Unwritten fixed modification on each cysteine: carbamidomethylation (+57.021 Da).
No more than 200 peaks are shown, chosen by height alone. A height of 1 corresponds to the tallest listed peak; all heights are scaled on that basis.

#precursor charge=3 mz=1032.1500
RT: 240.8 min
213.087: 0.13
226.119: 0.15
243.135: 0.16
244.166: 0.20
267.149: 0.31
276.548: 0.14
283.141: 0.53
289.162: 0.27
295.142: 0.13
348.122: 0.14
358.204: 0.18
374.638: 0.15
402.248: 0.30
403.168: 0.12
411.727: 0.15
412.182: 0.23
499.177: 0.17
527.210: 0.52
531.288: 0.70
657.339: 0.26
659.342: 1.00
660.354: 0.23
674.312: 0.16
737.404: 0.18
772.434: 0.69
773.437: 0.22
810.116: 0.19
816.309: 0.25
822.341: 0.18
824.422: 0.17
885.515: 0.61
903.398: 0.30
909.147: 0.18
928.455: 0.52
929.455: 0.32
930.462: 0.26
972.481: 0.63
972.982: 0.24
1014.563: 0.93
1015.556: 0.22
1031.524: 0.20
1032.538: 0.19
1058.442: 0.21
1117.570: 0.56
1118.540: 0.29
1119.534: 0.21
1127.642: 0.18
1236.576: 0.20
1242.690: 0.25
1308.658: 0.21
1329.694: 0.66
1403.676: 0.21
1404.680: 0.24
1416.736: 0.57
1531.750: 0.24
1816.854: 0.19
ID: VMSEMLTEMVPGQEDSSDLELLQELNR isolated at M+1 [tentative] or VMSEMLTEMVPGQ(+0.98)EDSSDLELLQELNR [tentative]
The 1 Da shift has two readings: isotope or deamidation.
Protein: TOM1-like protein 2 (TOM1L2, Q6ZVM7); Species: Homo sapiens
Peak annotations, assuming the first:
y2	289.16
y3	402.25
y4	531.29
y5	659.34
y6	772.43
y7	885.52
y8	1014.56
y9	1127.64
y10	1242.69
y11	1329.69
y12	1416.74
y13	1531.75
b8-H2O	903.40
internal LE	243.14
internal PGQ	283.14
internal MSE	348.12
internal PGQE	412.18
internal PGQED	527.21
y6 isotope	773.44

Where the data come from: This one is from Homo sapiens. Sample details: material: colon mucosa biopsy (sigmoid); clinical group: ulcerative colitis (non-inflamed tissue); method: nanoLC C18, Q Exactive Plus, positive DDA, label-free. The digestion used trypsin. These are HCD spectra.